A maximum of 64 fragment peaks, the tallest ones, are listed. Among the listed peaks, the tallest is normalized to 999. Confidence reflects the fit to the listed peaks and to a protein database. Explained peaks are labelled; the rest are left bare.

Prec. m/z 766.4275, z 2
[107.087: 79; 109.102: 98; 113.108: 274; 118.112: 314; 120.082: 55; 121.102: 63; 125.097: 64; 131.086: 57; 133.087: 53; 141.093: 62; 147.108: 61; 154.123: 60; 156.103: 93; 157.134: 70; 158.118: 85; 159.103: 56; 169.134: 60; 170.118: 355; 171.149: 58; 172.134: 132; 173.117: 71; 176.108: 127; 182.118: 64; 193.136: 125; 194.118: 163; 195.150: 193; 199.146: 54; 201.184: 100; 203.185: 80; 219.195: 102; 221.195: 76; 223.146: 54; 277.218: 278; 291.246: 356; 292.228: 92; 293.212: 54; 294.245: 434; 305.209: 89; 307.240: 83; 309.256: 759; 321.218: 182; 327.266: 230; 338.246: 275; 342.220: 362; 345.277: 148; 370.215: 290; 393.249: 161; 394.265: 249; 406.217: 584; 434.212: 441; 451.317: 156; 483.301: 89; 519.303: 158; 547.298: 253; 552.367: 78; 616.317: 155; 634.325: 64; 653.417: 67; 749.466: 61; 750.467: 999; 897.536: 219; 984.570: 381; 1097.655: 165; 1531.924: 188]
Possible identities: no reliable match

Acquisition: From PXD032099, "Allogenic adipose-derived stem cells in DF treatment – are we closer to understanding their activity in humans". Origin (species): Homo sapiens. Conditions of this sample: material: wound scraping; clinical group: neuropathic diabetic foot ulcer. Enzyme: trypsin. Instrument: Q Exactive. Multiply charged fragments may be listed at their singly charged m/z, since the data were charge-deconvoluted.